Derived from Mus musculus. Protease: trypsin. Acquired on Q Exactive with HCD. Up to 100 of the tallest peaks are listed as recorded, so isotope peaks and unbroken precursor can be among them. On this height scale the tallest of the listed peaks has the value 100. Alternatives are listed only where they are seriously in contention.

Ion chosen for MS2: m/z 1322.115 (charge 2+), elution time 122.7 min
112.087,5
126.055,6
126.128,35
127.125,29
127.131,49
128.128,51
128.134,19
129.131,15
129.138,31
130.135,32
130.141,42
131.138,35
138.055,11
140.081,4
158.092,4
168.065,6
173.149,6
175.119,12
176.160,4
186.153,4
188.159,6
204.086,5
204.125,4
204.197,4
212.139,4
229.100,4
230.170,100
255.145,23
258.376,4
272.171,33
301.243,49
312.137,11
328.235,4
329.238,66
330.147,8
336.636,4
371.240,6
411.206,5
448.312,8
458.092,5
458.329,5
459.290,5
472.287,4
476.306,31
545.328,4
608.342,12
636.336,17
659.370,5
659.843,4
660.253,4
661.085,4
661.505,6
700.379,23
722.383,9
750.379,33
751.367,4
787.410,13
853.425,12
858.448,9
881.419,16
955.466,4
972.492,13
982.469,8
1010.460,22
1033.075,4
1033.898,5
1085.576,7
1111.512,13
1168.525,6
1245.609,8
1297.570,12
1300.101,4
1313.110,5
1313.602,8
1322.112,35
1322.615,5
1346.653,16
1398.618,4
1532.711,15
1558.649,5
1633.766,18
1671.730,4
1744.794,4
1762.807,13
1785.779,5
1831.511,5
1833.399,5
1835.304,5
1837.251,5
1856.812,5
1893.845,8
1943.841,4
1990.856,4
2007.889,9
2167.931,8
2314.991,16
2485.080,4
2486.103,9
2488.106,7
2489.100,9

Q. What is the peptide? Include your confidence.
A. [TMT6plex]-VFC[Carbamidomethyl]NMETGETC[Carbamidomethyl]INASPMTVPR
Conf.: 0.99

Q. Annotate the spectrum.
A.
230.170	cleaved tag
329.238	b1
128.128	reporter ion
127.131	reporter ion
301.243	a1
130.141	reporter ion
131.138	reporter ion
126.128	reporter ion
1322.112	p^2
272.171	y2
750.379	b4
130.135	reporter ion
129.138	reporter ion
476.306	b2
127.125	reporter ion
700.379	y6
255.145	y2-NH3
1010.460	b6
128.134	reporter ion
1633.766	y15
636.336	b3
1346.653	y12
2314.991	y20
881.419	b5
1532.711	y14
129.131	reporter ion
1762.807	y16
787.410	y7
1111.512	b7
972.492	y9
853.425	a5
175.119	y1
1297.570	b9
608.342	a3
312.137	internal PMT-H2O
2007.889	y18
722.383	a4
858.448	y8
1245.609	y11
1893.845	y17
1313.602	p-H2O^2 13C
982.469	a6
2167.931	y19
330.147	internal PMT
448.312	a2
1085.576	y10
371.240	y3
1168.525	b8
1313.110	p-H2O^2
1558.649	b11
112.087	imm. R-NH3
1322.615	p^2 13C
1785.779	b13
1856.812	b14
472.287	y4
1943.841	b15
1990.856	y18-NH3
229.100	internal PM
1398.618	b10
955.466	y9-NH3
1671.730	b12
1744.794	y16-H2O
158.092	y1-NH3